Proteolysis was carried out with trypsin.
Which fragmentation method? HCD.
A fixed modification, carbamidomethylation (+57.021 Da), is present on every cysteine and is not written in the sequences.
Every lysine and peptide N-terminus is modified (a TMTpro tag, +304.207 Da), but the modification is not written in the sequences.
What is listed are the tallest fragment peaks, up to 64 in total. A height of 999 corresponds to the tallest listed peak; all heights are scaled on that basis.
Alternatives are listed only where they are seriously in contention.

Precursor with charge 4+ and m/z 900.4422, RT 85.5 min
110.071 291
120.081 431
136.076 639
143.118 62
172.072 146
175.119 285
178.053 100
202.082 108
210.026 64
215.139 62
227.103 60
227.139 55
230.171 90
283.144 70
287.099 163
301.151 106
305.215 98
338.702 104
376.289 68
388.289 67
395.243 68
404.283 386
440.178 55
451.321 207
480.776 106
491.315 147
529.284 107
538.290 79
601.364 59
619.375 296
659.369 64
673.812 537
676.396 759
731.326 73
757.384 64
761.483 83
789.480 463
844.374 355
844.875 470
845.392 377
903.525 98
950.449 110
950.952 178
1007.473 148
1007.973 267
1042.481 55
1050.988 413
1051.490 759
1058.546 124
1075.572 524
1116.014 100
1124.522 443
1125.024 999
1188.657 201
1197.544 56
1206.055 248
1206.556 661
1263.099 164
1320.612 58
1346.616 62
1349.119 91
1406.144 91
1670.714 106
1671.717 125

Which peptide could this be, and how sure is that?
VSQGLNGDLYFSNVLPEDTREDYICYAR
Match probability: 99%

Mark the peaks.
- 120.081: imm F
- 136.076: imm Y
- 172.072: NG internal
- 175.119: y1
- 202.082: SN internal
- 227.103: PE internal
- 287.099: NGD internal
- 301.151: SNV internal
- 305.215: intact tag
- 376.289: a1
- 404.283: b1
- 491.315: b2
- 601.364: b3-H2O
- 619.375: b3
- 659.369: b4-NH3
- 673.812: y10(2+)
- 676.396: b4
- 731.326: y11(2+)
- 761.483: a5
- 789.480: b5
- 844.374: y13(2+)
- 844.875: y13(2+) M+1
- 845.392: y6
- 903.525: b6
- 950.449: y15(2+)
- 950.952: y15(2+) M+1
- 1007.473: y16(2+)
- 1007.973: y16(2+) M+1
- 1042.481: y17-NH3(2+)
- 1050.988: y17(2+)
- 1051.490: y17(2+) M+1
- 1058.546: b8-NH3
- 1075.572: b8
- 1116.014: y18-NH3(2+)
- 1124.522: y18(2+)
- 1125.024: y18(2+) M+1
- 1188.657: b9
- 1197.544: y19-NH3(2+)
- 1206.055: y19(2+)
- 1206.556: y19(2+) M+1
- 1346.616: y10
- 1670.714: y13-NH3
- 1671.717: y13-NH3 M+1

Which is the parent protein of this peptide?
Neuronal cell adhesion molecule (Nrcam, Q810U4, Mus musculus), residues 188 to 215.

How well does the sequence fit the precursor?
Theory gives m/z 900.4415; the error is then +0.7 ppm.

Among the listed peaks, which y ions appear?
y1, y6, y10, y11, y13, y15, y16, y17, y18 and y19.